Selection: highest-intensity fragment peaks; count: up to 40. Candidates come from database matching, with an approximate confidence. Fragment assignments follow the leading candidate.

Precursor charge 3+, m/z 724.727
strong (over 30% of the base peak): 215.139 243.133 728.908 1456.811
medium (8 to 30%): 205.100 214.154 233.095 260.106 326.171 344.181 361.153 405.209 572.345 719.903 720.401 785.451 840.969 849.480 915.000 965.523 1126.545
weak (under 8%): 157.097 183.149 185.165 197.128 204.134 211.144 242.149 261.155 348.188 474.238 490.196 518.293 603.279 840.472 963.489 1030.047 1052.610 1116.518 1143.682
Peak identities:
| m/z | ion |
|---|---|
| 183.15 | IP-CO internal |
| 204.13 | y2 |
| 205.10 | TM-CO internal |
| 211.14 | IP internal |
| 214.15 | QI-CO internal |
| 215.14 | a2 |
| 233.10 | TM internal |
| 242.15 | QI internal |
| 243.13 | b2 |
| 260.11 | MQ internal |
| 261.16 | y3 |
| 326.17 | b3-H2O |
| 344.18 | b3 |
| 348.19 | y4 |
| 361.15 | TMQ internal |
| 405.21 | y5 |
| 474.24 | TMQI internal |
| 490.20 | ETMQ internal |
| 518.29 | y6 |
| 572.35 | y11++ |
| 603.28 | b5 |
| 719.90 | y14-H2O++ |
| 720.40 | y14-NH3++ |
| 728.91 | y14++ |
| 785.45 | y15++ |
| 840.47 | y16-H2O++ |
| 840.97 | y16-NH3++ |
| 849.48 | y16++ |
| 915.00 | y17++ |
| 965.52 | y18++ |
| 1030.05 | y19++ |
| 1143.68 | y11 |
| 1456.81 | y14 |
Suggested sequence: IETMQIPTDKIREVIGSGGK (confident, 99%)
Elemental formula: C93H162N26O31S
Monoisotopic mass: 2171.1620 Da
Share of listed intensity explained: 92%
Bond coverage: 12 of 19
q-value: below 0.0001
Protein match: Polyribonucleotide nucleotidyltransferase (pnp, Q5LN23)
Protein positions: 558-577
Organism: Ruegeria pomeroyi
Observed mass: 2171.159 Da
Order not shown by the fragments: P7-D9, K10-V14, G19-K20

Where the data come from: Species listed for the study: Alteromonas macleodii and Ruegeria pomeroyi DSS-3. Cleavage enzyme: trypsin. The spectra were recorded on Orbitrap Fusion.